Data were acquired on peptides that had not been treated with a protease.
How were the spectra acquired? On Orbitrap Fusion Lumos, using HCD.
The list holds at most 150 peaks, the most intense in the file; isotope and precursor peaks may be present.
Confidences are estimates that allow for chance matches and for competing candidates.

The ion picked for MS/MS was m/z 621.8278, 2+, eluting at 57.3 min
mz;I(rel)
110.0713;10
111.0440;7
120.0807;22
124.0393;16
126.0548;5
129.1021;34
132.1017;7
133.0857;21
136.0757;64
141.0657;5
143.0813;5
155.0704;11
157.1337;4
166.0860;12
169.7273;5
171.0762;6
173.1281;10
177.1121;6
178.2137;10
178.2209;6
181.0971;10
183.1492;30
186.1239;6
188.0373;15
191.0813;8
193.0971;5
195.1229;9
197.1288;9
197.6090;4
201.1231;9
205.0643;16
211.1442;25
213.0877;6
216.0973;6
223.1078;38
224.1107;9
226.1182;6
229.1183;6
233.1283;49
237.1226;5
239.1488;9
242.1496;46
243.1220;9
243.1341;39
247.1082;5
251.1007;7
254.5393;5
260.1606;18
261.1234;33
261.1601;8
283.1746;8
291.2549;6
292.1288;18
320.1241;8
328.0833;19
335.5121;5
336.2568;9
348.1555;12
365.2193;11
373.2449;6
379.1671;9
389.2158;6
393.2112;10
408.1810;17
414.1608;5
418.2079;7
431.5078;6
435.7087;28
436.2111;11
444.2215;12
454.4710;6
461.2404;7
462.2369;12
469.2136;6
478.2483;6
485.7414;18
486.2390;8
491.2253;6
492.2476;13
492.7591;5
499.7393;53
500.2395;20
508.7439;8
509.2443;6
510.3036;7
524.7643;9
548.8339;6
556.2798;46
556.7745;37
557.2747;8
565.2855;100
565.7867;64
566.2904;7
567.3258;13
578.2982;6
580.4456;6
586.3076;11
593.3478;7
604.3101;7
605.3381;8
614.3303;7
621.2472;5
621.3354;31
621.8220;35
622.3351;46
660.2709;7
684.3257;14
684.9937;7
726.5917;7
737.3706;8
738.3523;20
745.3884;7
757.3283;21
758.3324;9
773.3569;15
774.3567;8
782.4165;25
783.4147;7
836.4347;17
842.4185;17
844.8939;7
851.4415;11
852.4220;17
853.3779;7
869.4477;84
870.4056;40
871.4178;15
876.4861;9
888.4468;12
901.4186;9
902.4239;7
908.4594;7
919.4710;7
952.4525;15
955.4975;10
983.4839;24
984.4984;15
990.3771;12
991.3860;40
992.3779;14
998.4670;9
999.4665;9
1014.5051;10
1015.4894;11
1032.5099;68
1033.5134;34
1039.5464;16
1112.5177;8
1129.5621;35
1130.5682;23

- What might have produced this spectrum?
  IPYSSQGHLQI
Est. probability: 0.99

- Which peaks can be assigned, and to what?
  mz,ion
110.0713,imm H
132.1017,y1
136.0757,imm Y
183.1492,a2
211.1442,b2
216.0973,SQ internal
223.1078,YS-CO internal
224.1107,YS-CO internal M+1
233.1283,PY-CO internal
242.1496,y2-H2O
243.1341,y2-NH3
251.1007,YS internal
260.1606,y2
261.1234,PY internal
348.1555,PYS internal
373.2449,y3
435.7087,b8^2
436.2111,b8^2 M+1
461.2404,b4
492.2476,b9^2
510.3036,y4
556.2798,b10^2
556.7745,y10-NH3^2
557.2747,y10-NH3^2 M+1
565.2855,y10^2
565.7867,y10^2 M+1
566.2904,y10^2 M+2
567.3258,y5
782.4165,y7
783.4147,y7 M+1
842.4185,a8
851.4415,y8-H2O
852.4220,y8-NH3
853.3779,b8-NH3
869.4477,y8
870.4056,b8
1014.5051,y9-H2O
1015.4894,y9-NH3
1032.5099,y9
1033.5134,y9 M+1
1129.5621,y10
1130.5682,y10 M+1

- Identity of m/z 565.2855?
  For m/z 565.2855, the assignment is y10^2: the last 10 residues (PYSSQGHLQI), charge 2+.